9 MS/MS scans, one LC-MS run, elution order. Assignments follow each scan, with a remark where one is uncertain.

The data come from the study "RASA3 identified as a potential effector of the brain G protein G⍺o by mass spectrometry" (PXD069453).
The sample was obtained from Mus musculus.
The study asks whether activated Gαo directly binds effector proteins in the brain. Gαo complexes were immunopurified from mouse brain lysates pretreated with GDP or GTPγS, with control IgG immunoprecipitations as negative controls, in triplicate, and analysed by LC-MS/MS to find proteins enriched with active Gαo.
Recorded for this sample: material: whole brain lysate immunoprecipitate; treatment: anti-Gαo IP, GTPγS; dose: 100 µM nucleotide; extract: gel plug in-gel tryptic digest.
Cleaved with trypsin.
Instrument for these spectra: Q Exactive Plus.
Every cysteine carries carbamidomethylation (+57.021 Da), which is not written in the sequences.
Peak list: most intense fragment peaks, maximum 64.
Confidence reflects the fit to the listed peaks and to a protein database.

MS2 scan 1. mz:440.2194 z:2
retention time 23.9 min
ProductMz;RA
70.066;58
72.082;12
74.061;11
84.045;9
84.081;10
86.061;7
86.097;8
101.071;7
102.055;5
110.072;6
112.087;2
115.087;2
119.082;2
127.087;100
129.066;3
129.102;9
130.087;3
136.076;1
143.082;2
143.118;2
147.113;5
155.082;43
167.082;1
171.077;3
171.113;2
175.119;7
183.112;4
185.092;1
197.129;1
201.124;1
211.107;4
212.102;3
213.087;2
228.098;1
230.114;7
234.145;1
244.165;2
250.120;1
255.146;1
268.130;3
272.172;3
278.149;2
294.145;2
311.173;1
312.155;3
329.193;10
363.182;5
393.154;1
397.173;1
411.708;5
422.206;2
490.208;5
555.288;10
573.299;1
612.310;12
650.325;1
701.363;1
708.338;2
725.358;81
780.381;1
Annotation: Imm-P 70.066, Imm-E-H2O 84.045, Imm-E 102.055, Imm-R-NH3 112.087, a2 143.082, b2 171.077, y1 175.119, b3-H2O 250.120, y2-NH3 255.146, b3 268.130, y2 272.172, y5++ 278.149, y3 329.193, y5 555.288, y6 612.310
Match: (+42.01)-GAPGEPGPR (0.50)

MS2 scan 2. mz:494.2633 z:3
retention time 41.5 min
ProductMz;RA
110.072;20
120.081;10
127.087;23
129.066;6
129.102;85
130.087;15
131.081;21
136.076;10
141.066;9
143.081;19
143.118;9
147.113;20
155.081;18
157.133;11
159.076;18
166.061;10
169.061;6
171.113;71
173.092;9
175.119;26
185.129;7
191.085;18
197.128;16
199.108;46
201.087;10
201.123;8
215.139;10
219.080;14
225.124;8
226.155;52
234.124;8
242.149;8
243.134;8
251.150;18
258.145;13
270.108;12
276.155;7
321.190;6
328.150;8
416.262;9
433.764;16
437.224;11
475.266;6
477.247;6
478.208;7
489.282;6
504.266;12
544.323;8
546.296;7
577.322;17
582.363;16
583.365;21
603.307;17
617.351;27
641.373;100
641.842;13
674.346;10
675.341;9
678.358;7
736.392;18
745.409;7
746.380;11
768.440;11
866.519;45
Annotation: a2 171.113, y1 175.119, b2 199.108, int GAI 242.149, y6++ 321.190, b3 328.150, y4 416.262, y8++ 433.764, y9-H2O++ 489.282, y5 544.323, y11++ 577.322, y6 641.373, y12++ 641.842, y8 866.519
Match: (+26.02)-TAEGTEPKPQGAIR (0.70)

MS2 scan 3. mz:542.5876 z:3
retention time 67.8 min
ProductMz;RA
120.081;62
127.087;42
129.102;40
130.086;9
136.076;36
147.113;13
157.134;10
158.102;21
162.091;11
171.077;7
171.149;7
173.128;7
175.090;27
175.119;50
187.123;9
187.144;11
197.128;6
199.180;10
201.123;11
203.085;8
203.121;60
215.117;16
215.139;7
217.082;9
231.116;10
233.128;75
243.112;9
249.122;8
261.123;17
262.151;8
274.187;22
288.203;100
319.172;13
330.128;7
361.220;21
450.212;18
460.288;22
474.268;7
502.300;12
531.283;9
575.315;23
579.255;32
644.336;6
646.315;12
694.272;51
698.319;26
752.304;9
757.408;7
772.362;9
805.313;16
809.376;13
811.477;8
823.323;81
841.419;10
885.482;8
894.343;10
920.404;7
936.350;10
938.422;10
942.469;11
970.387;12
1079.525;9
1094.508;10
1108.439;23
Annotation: Imm-Y 136.076, a2 175.090, y1 175.119, b2 203.085, y3 474.268, y5 646.315, y6 809.376, y7-H2O 920.404, y7 938.422, y9 1094.508
Match: AMDTLGVEYGDK(+42.01)ER (0.40)

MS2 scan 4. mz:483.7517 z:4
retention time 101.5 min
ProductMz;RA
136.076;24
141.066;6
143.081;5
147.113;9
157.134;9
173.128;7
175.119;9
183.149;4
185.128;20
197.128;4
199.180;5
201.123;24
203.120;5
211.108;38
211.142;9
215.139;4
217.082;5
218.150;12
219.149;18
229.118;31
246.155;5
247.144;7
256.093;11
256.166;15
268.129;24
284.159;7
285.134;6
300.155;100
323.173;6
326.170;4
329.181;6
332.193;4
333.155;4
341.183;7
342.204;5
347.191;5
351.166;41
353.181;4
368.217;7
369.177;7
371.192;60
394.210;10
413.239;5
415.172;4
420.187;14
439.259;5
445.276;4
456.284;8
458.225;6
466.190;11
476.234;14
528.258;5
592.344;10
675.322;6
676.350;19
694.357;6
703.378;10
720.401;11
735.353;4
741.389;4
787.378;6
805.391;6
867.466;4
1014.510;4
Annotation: none made
Match: no peptide assigned

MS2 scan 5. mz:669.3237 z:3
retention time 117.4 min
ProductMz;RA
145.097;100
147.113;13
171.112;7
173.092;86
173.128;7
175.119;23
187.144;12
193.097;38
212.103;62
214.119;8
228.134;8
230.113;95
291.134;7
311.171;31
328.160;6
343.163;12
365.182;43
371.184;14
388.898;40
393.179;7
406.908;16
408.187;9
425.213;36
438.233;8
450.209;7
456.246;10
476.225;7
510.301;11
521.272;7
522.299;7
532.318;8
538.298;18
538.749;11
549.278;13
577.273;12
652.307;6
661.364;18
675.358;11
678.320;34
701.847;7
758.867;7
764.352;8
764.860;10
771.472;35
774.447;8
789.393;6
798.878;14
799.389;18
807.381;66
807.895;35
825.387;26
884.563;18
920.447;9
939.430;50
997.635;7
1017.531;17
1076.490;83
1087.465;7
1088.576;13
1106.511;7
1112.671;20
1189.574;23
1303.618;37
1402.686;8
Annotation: a2 145.097, b2 173.092, y1 175.119, b3-H2O 212.103, int NV 214.119, int NI 228.134, b3 230.113, int PNV 311.171, int NVN 328.160, a4 365.182, b4 393.179, int PNVN 425.213, y3 476.225, int PNVNI 538.298, y8++ 538.749, y4 577.273, y10++ 652.307, int PNVNIH 675.358, y5 678.320, y11++ 701.847, y12++ 758.867, y13-NH3++ 798.878, y6 825.387, y7 939.430, y8 1076.490, y9 1189.574, y10 1303.618, y11 1402.686
Match: TAGYPNVNIHNFTTS(+27.99)WR (0.55) / TAGYPNVNIHNFT(+27.99)TSWR (0.25) / TAGYPNVNIHNFTT(+27.99)SWR (0.05)
These differ only in where the modification sits.

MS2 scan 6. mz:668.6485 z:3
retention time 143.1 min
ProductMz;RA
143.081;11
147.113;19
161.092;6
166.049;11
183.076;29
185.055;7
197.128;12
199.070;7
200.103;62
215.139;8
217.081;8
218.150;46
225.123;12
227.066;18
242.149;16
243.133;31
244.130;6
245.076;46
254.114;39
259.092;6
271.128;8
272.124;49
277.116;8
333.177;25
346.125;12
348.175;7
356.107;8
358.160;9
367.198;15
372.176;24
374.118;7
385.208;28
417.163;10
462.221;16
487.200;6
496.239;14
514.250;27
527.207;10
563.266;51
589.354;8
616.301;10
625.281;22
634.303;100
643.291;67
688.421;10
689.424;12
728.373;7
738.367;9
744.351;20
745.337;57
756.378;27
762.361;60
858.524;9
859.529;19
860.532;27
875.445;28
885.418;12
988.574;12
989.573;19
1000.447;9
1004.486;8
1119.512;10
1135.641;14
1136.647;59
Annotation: y1 147.113, int QA 200.103, int LE-CO 215.139, int ED-CO 217.081, y2 218.150, int LE-H2O 225.123, int ED-H2O 227.066, int QL 242.149, int LE 243.133, a2 244.130, int ED 245.076, b2-H2O 254.114, int EE 259.092, b2 272.124, y3 333.177, int TED 346.125, int EDE-H2O 356.107, int LED 358.160, b3-H2O 367.198, int LEE 372.176, int EDE 374.118, b3 385.208, int ATED 417.163, y4 462.221, int ELED 487.200, b4-H2O 496.239, b4 514.250, y5 563.266, b5-H2O 625.281, y6 634.303, b5 643.291, b6-H2O 738.367, y7-H2O 744.351, y7-NH3 745.337, b6 756.378, y7 762.361, y8 875.445, b7 885.418, b8 1000.447, y9 1004.486, y10 1119.512
Match: (+42.01)-TQLEELEDELQATEDAK (0.85)
Chemical formula: C83H134N20O37 | Backbone bonds with an ion: 15 of 16

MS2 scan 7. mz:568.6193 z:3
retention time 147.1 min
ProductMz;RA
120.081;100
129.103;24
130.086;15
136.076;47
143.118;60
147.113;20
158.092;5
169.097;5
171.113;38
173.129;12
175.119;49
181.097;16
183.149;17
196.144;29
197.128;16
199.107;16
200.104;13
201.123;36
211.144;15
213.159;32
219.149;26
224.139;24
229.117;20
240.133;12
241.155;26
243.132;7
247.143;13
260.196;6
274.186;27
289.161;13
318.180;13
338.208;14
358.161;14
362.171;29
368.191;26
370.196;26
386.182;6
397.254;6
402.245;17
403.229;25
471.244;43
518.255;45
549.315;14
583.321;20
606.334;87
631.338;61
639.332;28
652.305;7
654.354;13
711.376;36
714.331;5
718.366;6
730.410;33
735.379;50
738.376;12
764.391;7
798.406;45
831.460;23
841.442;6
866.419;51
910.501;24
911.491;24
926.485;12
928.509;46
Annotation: Imm-F 120.081, y1-NH3 158.092, y1 175.119, a2 213.159, int PAA 240.133, b2 241.155, y2 289.161, int GFL 318.180, y6++ 368.191, b3 370.196, y3 402.245, b4 471.244, y4 549.315, y5 606.334, b6 639.332, y6 735.379, y7 866.419
Match: (+26.02)-TLETPAAQMEGFLNR (0.85)
Backbone bonds with an ion: 11 of 14

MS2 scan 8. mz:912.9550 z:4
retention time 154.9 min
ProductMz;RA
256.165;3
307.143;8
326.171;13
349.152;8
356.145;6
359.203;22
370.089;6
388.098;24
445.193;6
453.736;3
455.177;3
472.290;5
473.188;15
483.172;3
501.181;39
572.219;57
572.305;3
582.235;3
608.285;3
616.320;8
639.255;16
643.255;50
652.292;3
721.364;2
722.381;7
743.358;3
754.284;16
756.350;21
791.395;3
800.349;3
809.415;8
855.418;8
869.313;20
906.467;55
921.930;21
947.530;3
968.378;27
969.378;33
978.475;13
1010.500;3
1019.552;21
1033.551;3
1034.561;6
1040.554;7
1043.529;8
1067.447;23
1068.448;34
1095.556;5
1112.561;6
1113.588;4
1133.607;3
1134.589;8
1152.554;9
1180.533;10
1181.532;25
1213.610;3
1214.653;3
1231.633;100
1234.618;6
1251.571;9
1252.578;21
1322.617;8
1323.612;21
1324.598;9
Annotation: int IPD 326.171, int YAN 349.152, int PEE 356.145, y3 359.203, int SIED 445.193, y8++ 453.736, y4 472.290, y11++ 616.320, y13-NH3++ 721.364, y6 722.381, b13++ 743.358, y7 809.415, b15-H2O++ 855.418, y8 906.467, b16++ 921.930, b17++ 978.475, y9 1019.552, b9 1043.529, y10 1134.589, b20++ 1152.554, y11-H2O 1213.610, y11 1231.633
Match: SVKVEKEENPEESIEDIYANIPDLPSSYIPSR via the M+1 peak (0.90)
Chemical formula: C160H251N39O58 | Backbone bonds with an ion: 13 of 31

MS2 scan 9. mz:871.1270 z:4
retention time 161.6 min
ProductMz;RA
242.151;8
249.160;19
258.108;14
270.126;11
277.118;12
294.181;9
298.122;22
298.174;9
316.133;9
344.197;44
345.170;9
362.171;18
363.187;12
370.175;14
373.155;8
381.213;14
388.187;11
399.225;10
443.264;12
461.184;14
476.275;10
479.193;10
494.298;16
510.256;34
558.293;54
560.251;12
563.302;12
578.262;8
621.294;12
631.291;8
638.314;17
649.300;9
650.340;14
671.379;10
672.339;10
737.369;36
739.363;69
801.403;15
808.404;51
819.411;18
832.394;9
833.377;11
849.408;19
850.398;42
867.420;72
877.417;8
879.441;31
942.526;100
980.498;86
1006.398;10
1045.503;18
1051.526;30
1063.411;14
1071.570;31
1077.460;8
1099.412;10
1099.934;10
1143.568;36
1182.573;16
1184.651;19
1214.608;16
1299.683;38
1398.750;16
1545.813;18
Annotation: none made
Match: no confident match